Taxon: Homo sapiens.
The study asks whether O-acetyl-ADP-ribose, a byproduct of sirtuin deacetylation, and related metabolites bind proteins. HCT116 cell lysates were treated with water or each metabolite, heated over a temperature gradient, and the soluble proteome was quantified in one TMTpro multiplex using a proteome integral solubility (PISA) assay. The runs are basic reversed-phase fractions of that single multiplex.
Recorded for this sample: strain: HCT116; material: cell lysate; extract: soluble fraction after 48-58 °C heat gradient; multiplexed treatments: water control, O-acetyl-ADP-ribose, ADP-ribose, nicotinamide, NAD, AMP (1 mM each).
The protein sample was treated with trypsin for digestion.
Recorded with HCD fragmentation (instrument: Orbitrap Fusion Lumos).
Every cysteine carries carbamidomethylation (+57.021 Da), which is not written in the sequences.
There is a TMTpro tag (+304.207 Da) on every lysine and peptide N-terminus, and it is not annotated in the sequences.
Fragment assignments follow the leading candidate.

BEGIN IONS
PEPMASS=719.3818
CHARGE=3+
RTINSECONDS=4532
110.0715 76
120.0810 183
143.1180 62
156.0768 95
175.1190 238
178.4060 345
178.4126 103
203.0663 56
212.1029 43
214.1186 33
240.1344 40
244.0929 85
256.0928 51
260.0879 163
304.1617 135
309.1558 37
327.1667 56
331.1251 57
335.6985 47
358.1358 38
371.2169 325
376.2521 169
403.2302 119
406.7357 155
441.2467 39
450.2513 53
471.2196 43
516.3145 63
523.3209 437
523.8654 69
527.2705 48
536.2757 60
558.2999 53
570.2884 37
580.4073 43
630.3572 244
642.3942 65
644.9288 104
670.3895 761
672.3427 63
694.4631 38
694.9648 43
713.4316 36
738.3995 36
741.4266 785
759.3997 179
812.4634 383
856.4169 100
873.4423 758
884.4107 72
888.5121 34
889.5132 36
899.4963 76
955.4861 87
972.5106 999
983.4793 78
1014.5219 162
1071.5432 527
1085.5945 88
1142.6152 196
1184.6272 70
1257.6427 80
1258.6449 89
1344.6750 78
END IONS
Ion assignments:
| m/z | ion |
|---|---|
| 120.08 | imm. F |
| 175.12 | y1 |
| 203.07 | internal SD |
| 214.12 | internal VN |
| 244.09 | internal NE |
| 260.09 | internal SDG |
| 304.16 | y2 |
| 331.13 | internal ASDG |
| 358.14 | internal NEN |
| 376.25 | b1 |
| 403.23 | y3 |
| 471.22 | internal NENL |
| 516.31 | y4 |
| 523.32 | b2 |
| 630.36 | y5 |
| 642.39 | a3 |
| 670.39 | b3 |
| 713.43 | a4 |
| 741.43 | b4 |
| 759.40 | y6 |
| 812.46 | b5 |
| 856.42 | y7-NH3 |
| 873.44 | y7 |
| 899.50 | b6 |
| 955.49 | y8-NH3 |
| 972.51 | y8 |
| 1014.52 | b7 |
| 1071.54 | b8 |
| 1085.59 | y9 |
| 1142.62 | y10 |
| 1184.63 | b9 |
| 1257.64 | y11 |
| 1258.64 | y11 M+1 |
| 1344.68 | y12 |
Best match: AFFAASDGIVNENLVER
Estimated probability: 99%
PTMs: only the fixed ones
Chemical formula: C90[13C]7H151N23[15N]2O30
Error: +0.1 ppm
Matched intensity: 76%
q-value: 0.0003
Cleavage: one end was not made by the enzyme
Residues the ladder does not order: none